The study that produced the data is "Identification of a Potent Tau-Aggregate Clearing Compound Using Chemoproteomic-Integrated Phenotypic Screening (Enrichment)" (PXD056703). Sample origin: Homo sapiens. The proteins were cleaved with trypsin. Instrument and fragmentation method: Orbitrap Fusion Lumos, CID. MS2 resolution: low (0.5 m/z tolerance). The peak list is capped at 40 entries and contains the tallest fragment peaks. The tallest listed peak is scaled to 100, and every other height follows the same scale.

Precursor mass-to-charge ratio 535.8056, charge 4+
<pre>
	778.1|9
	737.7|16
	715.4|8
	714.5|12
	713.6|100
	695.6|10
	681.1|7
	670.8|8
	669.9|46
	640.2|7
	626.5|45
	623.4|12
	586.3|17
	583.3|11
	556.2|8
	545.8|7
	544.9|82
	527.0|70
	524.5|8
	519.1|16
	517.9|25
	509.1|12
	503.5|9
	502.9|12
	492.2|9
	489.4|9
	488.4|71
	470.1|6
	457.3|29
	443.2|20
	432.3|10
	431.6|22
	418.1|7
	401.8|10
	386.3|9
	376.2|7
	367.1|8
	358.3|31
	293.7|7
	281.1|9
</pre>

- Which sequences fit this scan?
  VK(tmt)EESSYILESNRK(tmt) (confidence 99%)

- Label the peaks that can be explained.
  293.7 = b3^2 | 358.3 = b4^2 or y1-18 | 376.2 = y1 | 401.8 = b5^2 | 418.1 = y8^3 | 457.3 = b2 | 488.4 = y6^2 | 517.9 = b7-18^2 | 527.0 = b7^2 | 544.9 = y7^2 | 583.3 = b8^2 | 586.3 = b3 | 626.5 = y8^2 | 640.2 = b9^2 | 669.9 = y9^2 | 681.1 = y13^3 | 695.6 = b10-18^2 | 713.6 = y10^2 | 778.1 = y11^2

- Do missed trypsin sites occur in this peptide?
  The sequence shows 2: after K2 and R13.

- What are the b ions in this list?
  b2, b3, b5, b7, b8 and b9.

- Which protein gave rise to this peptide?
  Protein RUFY3 (RUFY3, Q7L099), residues 316 to 329.